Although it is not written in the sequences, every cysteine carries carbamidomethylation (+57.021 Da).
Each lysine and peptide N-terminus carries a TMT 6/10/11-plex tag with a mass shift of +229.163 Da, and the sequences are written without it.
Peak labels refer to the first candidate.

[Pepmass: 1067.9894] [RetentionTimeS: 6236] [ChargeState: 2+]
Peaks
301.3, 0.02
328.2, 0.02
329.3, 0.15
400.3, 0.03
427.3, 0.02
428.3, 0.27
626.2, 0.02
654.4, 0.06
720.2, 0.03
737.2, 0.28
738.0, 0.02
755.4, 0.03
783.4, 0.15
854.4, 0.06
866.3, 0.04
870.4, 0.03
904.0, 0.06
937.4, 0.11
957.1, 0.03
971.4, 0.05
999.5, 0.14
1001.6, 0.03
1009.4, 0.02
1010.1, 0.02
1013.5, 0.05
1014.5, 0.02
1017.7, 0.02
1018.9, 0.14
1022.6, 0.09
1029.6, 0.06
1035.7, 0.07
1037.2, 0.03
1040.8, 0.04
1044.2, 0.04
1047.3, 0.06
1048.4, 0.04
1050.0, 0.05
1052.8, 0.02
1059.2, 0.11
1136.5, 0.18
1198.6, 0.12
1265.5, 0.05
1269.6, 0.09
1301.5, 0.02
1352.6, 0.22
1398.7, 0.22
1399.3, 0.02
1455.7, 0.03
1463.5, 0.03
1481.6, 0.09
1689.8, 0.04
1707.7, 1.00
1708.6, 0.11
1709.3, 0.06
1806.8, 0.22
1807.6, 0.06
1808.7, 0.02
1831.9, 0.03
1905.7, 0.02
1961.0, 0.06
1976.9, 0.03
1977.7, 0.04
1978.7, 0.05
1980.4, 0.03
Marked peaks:
737.2,y6
866.3,y7
937.4,y8
1136.5,y10
1265.5,y11
1352.6,y12
1481.6,y13
1707.7,y15
854.4,y15++
1806.8,y16
904.0,y16++
329.3,b1
428.3,b2
654.4,b4
783.4,b5
870.4,b6
999.5,b7
1198.6,b9
1269.6,b10
1398.7,b11
1455.7,b12
1831.9,b15
1961.0,b16
720.2,y6-NH3
1463.5,y13-H2O
1689.8,y15-H2O
301.3,a1
400.3,a2
755.4,a5
1059.2,parent-H2O++
1708.6,y15 M+1
1807.6,y16 M+1
Candidate peptides: {"VVPEESEAQAEGCSEER": "99%"}
Formula: C83[13C]4H140N23[15N]O36S; Theoretical neutral mass: 2133.9687 Da; Precursor mass error: -2.1 ppm; Explained intensity: 76%; From protein: H/ACA ribonucleoprotein complex subunit 2 (Nhp2, A6HE60); Protein's organism: Rattus norvegicus; Precursor neutral mass: 2133.964 Da

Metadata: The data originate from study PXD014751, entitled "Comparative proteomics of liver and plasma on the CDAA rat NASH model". Sample from Rattus norvegicus. The sample: strain: Han Wistar (RjHan:WI); time: 12 weeks on diet; diet: CDAA and CSAA animals mixed in one TMT plex. Digested with trypsin. The measurements used Orbitrap Fusion Lumos as the mass spectrometer and CID for fragmentation. Fragment m/z values are accurate only to about 0.5.